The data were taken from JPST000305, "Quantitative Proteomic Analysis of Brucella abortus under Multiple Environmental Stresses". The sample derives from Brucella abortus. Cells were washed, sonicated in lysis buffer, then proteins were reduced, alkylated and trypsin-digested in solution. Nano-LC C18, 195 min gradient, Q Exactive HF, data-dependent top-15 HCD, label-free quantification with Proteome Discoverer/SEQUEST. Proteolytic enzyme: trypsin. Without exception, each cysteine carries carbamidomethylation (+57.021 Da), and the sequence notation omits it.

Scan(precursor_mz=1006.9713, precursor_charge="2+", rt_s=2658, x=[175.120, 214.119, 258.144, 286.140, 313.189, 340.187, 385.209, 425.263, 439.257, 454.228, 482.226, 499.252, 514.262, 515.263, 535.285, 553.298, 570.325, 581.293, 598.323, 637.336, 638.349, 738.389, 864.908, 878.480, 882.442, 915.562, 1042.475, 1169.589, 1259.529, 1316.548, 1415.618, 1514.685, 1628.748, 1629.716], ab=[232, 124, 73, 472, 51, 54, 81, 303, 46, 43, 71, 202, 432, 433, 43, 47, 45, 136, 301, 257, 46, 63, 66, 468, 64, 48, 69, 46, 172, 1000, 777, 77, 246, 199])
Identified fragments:
- y(1), 175.120
- y(3), 425.263
- y(5), 637.336
- y(6), 738.389
- y(8), 882.442
- y(9), 1042.475
- y(11), 1259.529
- y(12), 1316.548
- y(13), 1415.618
- y(14), 1514.685
- b(3), 286.140
- b(4), 385.209
- b(5), 499.252
- b(6), 598.323
- b(5)-NH3, 482.226
- b(6)-NH3, 581.293
- a(3), 258.144
- a(6), 570.325
- int(VN), 214.119
- int(VNV), 313.189
Best hit: DGLVNVVGGCCGSTPDHIR (confidence 99%)
PTMs: only the fixed ones; Chemical formula: C81H133N27O29S2; Calculated monoisotopic mass: 2011.9204 Da; Matched intensity: 67%; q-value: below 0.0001; From protein: Methionine synthase (metH, Q57FI9); Position in protein: 317-335; Observed mass: 2011.928 Da; Order not shown by the fragments: D1-L3, G9-C10, G12-S13, P15-D16, H17-I18